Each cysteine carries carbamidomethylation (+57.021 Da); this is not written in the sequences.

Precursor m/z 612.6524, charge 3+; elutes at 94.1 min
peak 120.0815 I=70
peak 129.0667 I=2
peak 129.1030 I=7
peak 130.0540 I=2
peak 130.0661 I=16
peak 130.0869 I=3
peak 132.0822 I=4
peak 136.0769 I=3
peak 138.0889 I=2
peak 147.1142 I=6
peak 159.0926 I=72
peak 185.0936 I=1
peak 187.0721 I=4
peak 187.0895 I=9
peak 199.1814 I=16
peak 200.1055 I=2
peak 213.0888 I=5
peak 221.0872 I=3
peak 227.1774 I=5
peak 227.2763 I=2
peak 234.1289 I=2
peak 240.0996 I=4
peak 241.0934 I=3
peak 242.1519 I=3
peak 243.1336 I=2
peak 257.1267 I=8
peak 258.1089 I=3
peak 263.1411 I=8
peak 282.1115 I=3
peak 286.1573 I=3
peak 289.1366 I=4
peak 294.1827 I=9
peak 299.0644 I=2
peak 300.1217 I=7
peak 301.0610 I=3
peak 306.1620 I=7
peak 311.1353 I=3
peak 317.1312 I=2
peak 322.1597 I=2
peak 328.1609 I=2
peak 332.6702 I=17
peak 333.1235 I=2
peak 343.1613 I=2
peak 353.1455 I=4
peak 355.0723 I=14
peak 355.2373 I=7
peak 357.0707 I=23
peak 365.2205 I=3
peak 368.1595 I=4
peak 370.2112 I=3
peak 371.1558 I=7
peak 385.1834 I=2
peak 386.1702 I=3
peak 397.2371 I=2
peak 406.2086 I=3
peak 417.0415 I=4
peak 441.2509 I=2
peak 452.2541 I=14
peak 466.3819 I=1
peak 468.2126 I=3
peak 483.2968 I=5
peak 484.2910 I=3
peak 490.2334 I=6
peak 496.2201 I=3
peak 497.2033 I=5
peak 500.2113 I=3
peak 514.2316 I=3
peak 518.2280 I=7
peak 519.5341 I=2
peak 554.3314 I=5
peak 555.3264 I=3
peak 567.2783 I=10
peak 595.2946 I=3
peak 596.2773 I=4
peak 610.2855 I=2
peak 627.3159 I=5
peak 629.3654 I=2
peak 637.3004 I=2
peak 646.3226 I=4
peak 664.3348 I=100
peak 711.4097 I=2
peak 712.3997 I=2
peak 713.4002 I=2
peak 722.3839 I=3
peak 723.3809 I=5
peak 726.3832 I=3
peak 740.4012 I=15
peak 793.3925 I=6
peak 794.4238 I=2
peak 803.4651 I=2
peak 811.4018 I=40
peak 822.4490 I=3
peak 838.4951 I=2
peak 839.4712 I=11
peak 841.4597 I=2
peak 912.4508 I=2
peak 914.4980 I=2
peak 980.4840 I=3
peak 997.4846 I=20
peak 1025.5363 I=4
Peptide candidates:
1. IIQQAGQ(+0.98)VWFPDSAFK, 95%
Mods: deamidation on Q7
Calculated mass: 1834.9254 Da
Share of listed intensity explained: 72%
What each peak is:
m/z 120.0815: imm F
m/z 129.0667: int(AG)
m/z 129.1030: y1-H2O
m/z 130.0869: y1-NH3
m/z 147.1142: y1
m/z 159.0926: imm W
m/z 185.0936: int(PD-CO)
m/z 187.0721: int(GQ(+0.98))
m/z 199.1814: a2
m/z 200.1055: int(QA)
m/z 213.0888: int(PD)
m/z 227.1774: b2
m/z 242.1519: int(IQ)
m/z 257.1267: int(QQ)
m/z 258.1089: int(AGQ(+0.98))
m/z 282.1115: int(PDS-H2O)
m/z 286.1573: int(VW)
m/z 294.1827: y2
m/z 300.1217: int(PDS)
m/z 328.1609: int(QQA)
m/z 332.6702: y6^2
m/z 355.2373: b3
m/z 365.2205: y3
m/z 370.2112: int(IQQ)
m/z 371.1558: int(PDSA)
m/z 385.1834: int(QQAG)
m/z 386.1702: int(QAGQ(+0.98))
m/z 406.2086: y7^2
m/z 441.2509: int(IQQA)
m/z 452.2541: y4
m/z 483.2968: b4
m/z 490.2334: y8-H2O^2
m/z 518.2280: int(PDSAF)
m/z 554.3314: b5
m/z 567.2783: y5
m/z 646.3226: y6-H2O
m/z 664.3348: y6
m/z 712.3997: a7
m/z 722.3839: b7-H2O
m/z 723.3809: b7-NH3
m/z 740.4012: b7
m/z 793.3925: y7-H2O
m/z 811.4018: y7
m/z 822.4490: b8-NH3
m/z 839.4712: b8
m/z 997.4846: y8
m/z 1025.5363: b9

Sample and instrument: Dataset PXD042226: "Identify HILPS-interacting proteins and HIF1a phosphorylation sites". The biological material was derived from Homo sapiens. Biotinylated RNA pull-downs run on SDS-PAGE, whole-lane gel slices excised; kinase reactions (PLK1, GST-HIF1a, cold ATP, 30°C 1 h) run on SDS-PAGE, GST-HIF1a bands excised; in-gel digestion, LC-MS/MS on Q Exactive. enzyme=trypsin. Fragmentation: HCD; instrument: Q Exactive.